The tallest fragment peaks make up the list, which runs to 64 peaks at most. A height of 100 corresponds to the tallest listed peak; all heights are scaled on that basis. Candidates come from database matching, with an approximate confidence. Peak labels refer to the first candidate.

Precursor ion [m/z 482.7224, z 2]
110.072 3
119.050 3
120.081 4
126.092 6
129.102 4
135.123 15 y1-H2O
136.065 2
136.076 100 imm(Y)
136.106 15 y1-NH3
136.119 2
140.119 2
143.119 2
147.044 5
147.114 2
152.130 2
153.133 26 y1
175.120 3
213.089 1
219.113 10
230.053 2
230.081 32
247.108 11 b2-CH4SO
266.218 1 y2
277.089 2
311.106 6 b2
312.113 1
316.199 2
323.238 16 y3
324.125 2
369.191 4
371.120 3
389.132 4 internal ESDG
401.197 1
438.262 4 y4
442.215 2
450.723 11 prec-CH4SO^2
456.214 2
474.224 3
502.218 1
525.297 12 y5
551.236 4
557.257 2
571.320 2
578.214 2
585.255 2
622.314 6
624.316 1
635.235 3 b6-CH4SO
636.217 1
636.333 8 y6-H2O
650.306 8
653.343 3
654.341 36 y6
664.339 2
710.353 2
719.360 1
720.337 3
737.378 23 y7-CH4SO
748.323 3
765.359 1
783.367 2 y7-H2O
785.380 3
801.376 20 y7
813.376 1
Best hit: YM[+15.9949]ESDGIK[+6.0201] (99%)
Modifications: oxidation on M2 and a heavy SILAC label on K8
Precursor error: -1.3 ppm
Explained intensity: 67%
Bond coverage: 7 of 7
From protein: Carbamoyl-phosphate synthase [ammonia], mitochondrial (Cps1, Q8C196)
Taxon: Mus musculus
Neutral mass: 963.430 Da
Order not shown by the fragments: none

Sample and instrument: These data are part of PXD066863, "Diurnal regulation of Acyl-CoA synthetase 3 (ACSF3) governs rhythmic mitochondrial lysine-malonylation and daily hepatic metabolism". The origin of the sample is Mus musculus. Sample details: material: liver; genotype: Acsf3 knockdown (sh-Acsf3); time: 21 hour; extract: anti-malonyl-lysine antibody enrichment; spike-in: heavy SILAC liver reference mix. Enzymatic digestion was performed using trypsin. The instrument in this experiment was Orbitrap Exploris 480; ions were fragmented by HCD.